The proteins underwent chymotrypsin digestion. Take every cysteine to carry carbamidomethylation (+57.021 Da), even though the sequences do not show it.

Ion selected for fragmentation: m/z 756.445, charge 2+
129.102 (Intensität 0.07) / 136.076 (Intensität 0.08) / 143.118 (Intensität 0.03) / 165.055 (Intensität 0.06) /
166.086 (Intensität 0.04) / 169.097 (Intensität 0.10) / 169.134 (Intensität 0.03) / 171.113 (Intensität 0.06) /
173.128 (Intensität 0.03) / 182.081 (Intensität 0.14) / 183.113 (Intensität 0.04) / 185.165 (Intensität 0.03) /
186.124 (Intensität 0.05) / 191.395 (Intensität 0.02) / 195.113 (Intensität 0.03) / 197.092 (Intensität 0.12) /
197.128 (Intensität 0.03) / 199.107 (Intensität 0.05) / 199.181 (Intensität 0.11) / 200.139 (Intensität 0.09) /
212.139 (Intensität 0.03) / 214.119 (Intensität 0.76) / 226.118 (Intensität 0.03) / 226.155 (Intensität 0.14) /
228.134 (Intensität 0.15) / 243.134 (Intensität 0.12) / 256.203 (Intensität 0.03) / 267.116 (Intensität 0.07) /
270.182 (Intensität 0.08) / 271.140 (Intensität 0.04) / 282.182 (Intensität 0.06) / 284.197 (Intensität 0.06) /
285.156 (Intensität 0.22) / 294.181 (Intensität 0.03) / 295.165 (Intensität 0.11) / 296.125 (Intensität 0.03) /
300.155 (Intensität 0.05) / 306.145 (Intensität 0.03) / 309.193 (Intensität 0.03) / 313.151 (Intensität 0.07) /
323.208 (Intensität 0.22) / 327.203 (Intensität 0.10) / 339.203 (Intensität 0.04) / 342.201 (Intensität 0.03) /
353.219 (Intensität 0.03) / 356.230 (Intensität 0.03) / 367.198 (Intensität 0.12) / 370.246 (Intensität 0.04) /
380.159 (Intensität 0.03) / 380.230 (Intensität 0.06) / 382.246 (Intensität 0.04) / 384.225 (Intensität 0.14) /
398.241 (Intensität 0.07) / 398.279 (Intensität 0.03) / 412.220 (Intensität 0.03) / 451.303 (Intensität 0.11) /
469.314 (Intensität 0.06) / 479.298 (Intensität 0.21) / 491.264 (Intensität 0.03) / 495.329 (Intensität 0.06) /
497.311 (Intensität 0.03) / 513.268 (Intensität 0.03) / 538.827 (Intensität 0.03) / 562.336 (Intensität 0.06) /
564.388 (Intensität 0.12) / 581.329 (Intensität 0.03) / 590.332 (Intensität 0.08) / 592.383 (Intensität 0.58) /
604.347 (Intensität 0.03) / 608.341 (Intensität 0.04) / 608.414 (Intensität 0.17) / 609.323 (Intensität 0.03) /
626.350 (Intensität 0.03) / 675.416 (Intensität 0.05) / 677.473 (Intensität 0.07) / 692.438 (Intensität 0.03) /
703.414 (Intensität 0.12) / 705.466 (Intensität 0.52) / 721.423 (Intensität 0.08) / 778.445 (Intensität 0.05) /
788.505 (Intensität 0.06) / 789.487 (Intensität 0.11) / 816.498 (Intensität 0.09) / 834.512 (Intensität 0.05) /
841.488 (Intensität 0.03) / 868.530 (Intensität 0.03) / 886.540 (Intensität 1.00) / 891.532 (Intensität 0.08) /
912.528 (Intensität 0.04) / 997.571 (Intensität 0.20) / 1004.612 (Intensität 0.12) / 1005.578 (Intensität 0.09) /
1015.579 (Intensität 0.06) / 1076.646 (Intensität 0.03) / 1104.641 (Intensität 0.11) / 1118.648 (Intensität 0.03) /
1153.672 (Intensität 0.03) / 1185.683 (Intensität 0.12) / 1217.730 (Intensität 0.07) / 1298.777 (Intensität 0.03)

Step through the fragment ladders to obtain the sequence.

The precursor at m/z 756.445 with charge 2+ has a neutral mass of 1510.875 Da.

y-ion series, C-terminus onward, starting at 19.018 (water plus a proton):
y1 182.081: +163.063 = Y
y2 295.165: +113.084 = L/I
y(n) 692.438: +397.273 = residues left unassigned
y(n) 789.487: +97.049 = P
y(n) 886.540: +97.053 = P
y(n) 1015.579: +129.039 = E
y(n) 1185.683: +170.104 = perhaps A + V, or G + L/I (order unknown)
y(n) 1298.777: +113.094 = L/I
Step from the last y ion to MH+: 213.11 = perhaps G + R, or N + V (order unknown)

b fragments, read from the N-terminus, starting with one proton (1.007):
b2 214.119: +213.112 = perhaps G + R, or N + V (order unknown)
b3 327.203: +113.084 = L/I
b4 384.225: +57.022 = G
b5 497.311: +113.086 = L/I
b6 626.350: +129.039 = E
b(n) 1005.578: +379.228 = residues left unassigned
b(n) 1104.641: +99.063 = V
b(n) 1217.730: +113.089 = L/I
Gap from the last b ion to MH+ - H2O: 276.14 = perhaps L/I + Y (order unknown)

Given the precursor mass, the b ion at 1005.578 and the y ion at 692.438 break bonds that are 185.13 apart: perhaps G + K (order unknown)

These singly charged ions give only part of the sequence: [213.112]LGLEPP[185.13]VLLY. L stands for leucine or isoleucine, which have the same mass.

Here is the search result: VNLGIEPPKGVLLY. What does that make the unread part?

The gap of 213.112 is VN, calculated 213.111.
The gap of 185.13 is KG, calculated 185.116.
Calculated mass 1510.876 Da; observed 1510.875 Da.

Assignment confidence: 99%
Explained peaks: 182.08 y1, 295.17 y2, 692.44 y6, 789.49 y7, 886.54 y8, 1015.58 y9, 1185.68 y11, 1298.78 y12, 214.12 b2, 327.20 b3, 384.23 b4, 497.31 b5, 626.35 b6, 1005.58 b10, 1104.64 b11, 1217.73 b12, 997.57 y9-H2O, 197.09 b2-NH3, 309.19 b3-H2O, 367.20 b4-NH3, 479.30 b5-H2O, 608.34 b6-H2O, 609.32 b6-NH3, 186.12 a2, 356.23 a4, 469.31 a5, 1076.65 a11, 143.12 internal-LG-CO, 171.11 internal-LG, 195.11 internal-PP, 200.14 internal-NL-CO, 226.16 internal-PK, 228.13 internal-NL, 243.13 internal-IE, 270.18 internal-GVL, 284.20 internal-LGI, 285.16 internal-NLG, 300.16 internal-GIE, 323.21 internal-PPK, 380.23 internal-PPKG, 382.25 internal-PKGV, 398.24 internal-NLGI, 398.28 internal-KGVL, 495.33 internal-PKGVL, 592.38 internal-PPKGVL, 608.41 internal-PKGVLL, 136.08 imm. Y